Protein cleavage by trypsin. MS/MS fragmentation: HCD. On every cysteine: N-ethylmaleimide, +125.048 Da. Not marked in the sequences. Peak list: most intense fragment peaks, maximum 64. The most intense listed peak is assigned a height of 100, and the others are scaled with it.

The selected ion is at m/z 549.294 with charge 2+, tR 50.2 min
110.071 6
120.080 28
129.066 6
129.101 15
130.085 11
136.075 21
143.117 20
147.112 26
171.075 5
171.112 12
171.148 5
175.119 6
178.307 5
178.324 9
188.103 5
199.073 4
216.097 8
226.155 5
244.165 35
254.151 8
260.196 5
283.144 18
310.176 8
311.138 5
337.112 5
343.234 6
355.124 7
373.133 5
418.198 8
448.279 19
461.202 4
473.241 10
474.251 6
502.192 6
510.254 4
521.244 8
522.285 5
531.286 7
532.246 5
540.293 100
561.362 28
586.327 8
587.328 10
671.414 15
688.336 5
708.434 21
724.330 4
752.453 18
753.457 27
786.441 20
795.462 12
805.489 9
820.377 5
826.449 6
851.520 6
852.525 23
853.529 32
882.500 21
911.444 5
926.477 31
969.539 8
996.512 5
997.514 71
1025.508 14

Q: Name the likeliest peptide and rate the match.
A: QSSSFLSTIK 0.99

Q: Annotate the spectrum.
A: Imm-F (120.080); y1-H2O (129.101); y1-NH3 (130.085); y1 (147.112); a2 (188.103); b2-NH3 (199.073); b2 (216.097); y2 (260.196); y3-H2O (343.234); b4-NH3 (373.133); y4 (448.279); prec-H2O^2+ (540.293); y5 (561.362); y6 (708.434); y7 (795.462); b8-H2O (820.377); y8 (882.500); y9 (969.539)

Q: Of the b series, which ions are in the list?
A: b2.

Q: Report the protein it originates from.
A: linoleate 8R-lipoxygenase (Rt10032_c10g4167, A0A511KIE4, Rhodotorula toruloides), residues 18 to 27 (other genes whose proteins hold it: 2).

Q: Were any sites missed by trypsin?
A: Missed sites: 0.